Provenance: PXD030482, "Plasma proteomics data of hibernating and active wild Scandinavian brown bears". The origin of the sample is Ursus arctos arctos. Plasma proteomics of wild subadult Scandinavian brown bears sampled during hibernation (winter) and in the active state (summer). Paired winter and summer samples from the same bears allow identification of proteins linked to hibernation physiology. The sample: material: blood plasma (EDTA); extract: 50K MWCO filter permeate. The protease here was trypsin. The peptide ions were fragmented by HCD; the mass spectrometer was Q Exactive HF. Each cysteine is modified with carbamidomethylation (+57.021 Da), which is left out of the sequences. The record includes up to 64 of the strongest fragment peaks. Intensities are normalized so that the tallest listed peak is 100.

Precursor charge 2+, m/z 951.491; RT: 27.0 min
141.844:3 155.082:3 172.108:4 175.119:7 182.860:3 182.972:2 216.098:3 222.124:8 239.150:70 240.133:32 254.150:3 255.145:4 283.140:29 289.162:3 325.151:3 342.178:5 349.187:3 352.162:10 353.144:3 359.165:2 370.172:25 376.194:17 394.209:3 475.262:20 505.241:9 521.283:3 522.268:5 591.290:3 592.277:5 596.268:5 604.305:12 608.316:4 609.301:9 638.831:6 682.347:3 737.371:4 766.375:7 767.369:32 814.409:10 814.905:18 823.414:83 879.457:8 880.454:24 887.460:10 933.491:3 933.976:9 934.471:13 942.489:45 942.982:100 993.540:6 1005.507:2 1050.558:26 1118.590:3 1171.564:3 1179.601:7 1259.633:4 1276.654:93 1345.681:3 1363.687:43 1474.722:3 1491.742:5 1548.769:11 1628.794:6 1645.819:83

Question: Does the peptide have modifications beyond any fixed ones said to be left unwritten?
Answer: No, nothing to report.

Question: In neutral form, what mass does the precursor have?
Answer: 1900.967 Da, the result of (m/z minus 1.00728) times 2.

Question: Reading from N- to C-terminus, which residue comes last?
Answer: R, arginine.

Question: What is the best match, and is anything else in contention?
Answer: QKPGQSPEGLIYEVSNR
Match confidence: 0.99

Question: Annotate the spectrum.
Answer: {"155.082": "internal-PG", "175.119": "y(1)", "216.098": "internal-QS", "239.150": "b(2)-H2O", "240.133": "b(2)-NH3", "283.140": "internal-PGQ", "289.162": "y(2)", "359.165": "y(3)-NH3", "370.172": "internal-PGQS", "376.194": "y(3)", "394.209": "b(4)-NH3", "475.262": "y(4)", "521.283": "b(5)-H2O", "522.268": "b(5)-NH3", "596.268": "internal-PGQSPE", "604.305": "y(5)", "608.316": "b(6)-H2O", "609.301": "b(6)-NH3", "638.831": "y(11)++", "682.347": "y(12)++", "737.371": "y(13)-H2O++", "766.375": "y(14)-NH3++", "767.369": "y(6)", "814.409": "y(15)-H2O++", "814.905": "y(15)-NH3++", "823.414": "y(15)++", "880.454": "y(7)", "887.460": "y(16)++", "942.489": "parent-H2O++", "942.982": "parent-NH3++", "993.540": "y(8)", "1005.507": "b(10)-NH3", "1050.558": "y(9)", "1118.590": "b(11)-NH3", "1179.601": "y(10)", "1259.633": "y(11)-NH3", "1276.654": "y(11)", "1345.681": "y(12)-H2O", "1363.687": "y(12)", "1474.722": "y(13)-NH3", "1491.742": "y(13)", "1548.769": "y(14)", "1628.794": "y(15)-NH3", "1645.819": "y(15)"}

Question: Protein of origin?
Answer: Ig-like domain-containing protein (A0A452TS39, Ursus maritimus), residues 63 to 79.

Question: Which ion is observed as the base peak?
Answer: The peak at m/z 942.982 comes from parent-NH3++, that is, the whole peptide after loss of ammonia.